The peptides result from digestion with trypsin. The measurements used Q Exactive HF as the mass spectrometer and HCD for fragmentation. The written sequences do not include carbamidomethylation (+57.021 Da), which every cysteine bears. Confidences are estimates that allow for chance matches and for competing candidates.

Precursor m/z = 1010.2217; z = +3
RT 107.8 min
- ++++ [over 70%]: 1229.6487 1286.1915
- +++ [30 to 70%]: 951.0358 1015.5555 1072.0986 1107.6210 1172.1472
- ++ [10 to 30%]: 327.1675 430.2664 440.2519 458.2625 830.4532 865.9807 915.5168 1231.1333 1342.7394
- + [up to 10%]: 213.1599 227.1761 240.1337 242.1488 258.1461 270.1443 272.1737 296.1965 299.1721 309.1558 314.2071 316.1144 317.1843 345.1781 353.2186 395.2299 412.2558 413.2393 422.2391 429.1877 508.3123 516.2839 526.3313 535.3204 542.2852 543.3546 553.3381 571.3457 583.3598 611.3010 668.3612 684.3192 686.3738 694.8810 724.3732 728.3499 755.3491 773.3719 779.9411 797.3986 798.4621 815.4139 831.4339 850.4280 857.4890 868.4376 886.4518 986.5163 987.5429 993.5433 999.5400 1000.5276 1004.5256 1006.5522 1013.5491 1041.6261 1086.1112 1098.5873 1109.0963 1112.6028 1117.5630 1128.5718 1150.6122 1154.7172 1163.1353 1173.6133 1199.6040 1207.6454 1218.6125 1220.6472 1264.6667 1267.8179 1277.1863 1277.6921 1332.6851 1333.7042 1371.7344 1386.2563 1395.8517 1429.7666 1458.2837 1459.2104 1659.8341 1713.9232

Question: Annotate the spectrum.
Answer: [(1229.6487, "y23^2"), (1286.1915, "y24^2"), (1015.5555, "y19^2"), (1072.0986, "y20^2"), (1107.6210, "y21^2"), (1172.1472, "y22^2"), (951.0358, "y18^2"), (865.9807, "y16^2"), (915.5168, "y17^2"), (430.2664, "a5"), (327.1675, "b4-H2O"), (458.2625, "b5"), (1342.7394, "y25^2"), (830.4532, "y15^2"), (440.2519, "b5-H2O"), (345.1781, "b4"), (779.9411, "y14^2"), (886.4518, "b9"), (868.4376, "b9-H2O"), (413.2393, "internal-IEAV"), (1163.1353, "y22-H2O^2"), (1386.2563, "y26^2"), (1277.6921, "y24-NH3^2"), (1220.6472, "y23-H2O^2"), (686.3738, "b7"), (543.3546, "a6"), (553.3381, "b6-H2O"), (1006.5522, "y19-H2O^2"), (583.3598, "y5"), (296.1965, "internal-SLL-H2O"), (797.3986, "b8-H2O"), (317.1843, "a4"), (571.3457, "b6"), (1013.5491, "y8-NH3"), (999.5400, "b10"), (1277.1863, "y24-H2O^2"), (1458.2837, "y28^2"), (668.3612, "b7-H2O"), (227.1761, "internal-LL"), (815.4139, "b8"), (258.1461, "b3"), (1128.5718, "b11"), (272.1737, "y2"), (316.1144, "internal-DEA"), (1199.6040, "b12"), (1371.7344, "y12-NH3"), (242.1488, "internal-AVA"), (314.2071, "internal-SLL"), (1429.7666, "y27^2"), (240.1337, "b3-H2O"), (694.8810, "y12^2"), (1713.9232, "y16-NH3")]

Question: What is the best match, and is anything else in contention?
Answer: LGSSLLDEAIEAVATGLSTAVYQRPLTPR
Certainty: almost certain

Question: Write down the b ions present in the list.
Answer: b3, b4, b5, b6, b7, b8, b9, b10, b11 and b12.

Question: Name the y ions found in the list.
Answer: y2, y5, y12, y14, y15, y16, y17, y18, y19, y20, y21, y22, y23, y24, y25, y26, y27 and y28.

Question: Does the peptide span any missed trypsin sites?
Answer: No.

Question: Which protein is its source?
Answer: PHD and RING finger domain-containing protein 1 (PHRF1, Q9P1Y6), residues 304 to 332.